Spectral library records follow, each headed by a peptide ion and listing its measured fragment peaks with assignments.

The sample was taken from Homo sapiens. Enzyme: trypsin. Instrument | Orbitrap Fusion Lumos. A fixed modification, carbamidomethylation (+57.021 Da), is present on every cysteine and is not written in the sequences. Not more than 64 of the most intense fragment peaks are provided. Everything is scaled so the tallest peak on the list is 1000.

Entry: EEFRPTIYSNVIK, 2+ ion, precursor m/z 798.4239
136.075 <248> [imm Y];
147.113 <318> [y1];
196.145 <81>;
199.108 <58>;
213.087 <119>;
214.154 <91>;
226.119 <177>;
230.114 <1000>;
230.139 <67>;
253.094 <103>;
260.197 <284> [y2];
276.171 <126>;
297.157 <97>;
323.171 <55>;
331.161 <140>;
379.211 <57>;
513.235 <152>;
562.270 <154> [b4];
584.287 <75>;
592.244 <67>;
610.288 <64> [b10-H2O^2+];
619.292 <63> [b10^2+];
650.338 <93>;
659.273 <120>;
668.829 <78> [b11^2+];
669.382 <119> [y11^2+];
678.268 <76>;
727.301 <59>;
755.303 <73>;
789.420 <66> [prec-H2O^2+];
841.322 <94>;
855.443 <73> [b7-H2O];
873.445 <228> [b7];
876.414 <63>;
905.448 <59>;
960.491 <60>;
977.495 <132>;
988.499 <76>;
989.500 <109>;
1008.516 <57> [a8];
1018.533 <62>;
1034.597 <96> [y9];
1036.517 <135> [b8];
1042.541 <110>;
1064.448 <60>;
1071.528 <84>;
1072.536 <149>;
1089.541 <59>;
1090.552 <138>;
1105.537 <126> [b9-H2O];
1123.548 <172> [b9];
1171.567 <76>;
1202.598 <75>;
1209.606 <106>;
1237.595 <620> [b10];
1299.668 <152>;
1301.630 <73>;
1308.668 <433> [a11];
1319.648 <166> [b11-NH3];
1336.663 <367> [b11];
1347.690 <98>;
1365.714 <144>;
1421.748 <154> [a12];
1449.757 <143> [b12]
Probability: 0.99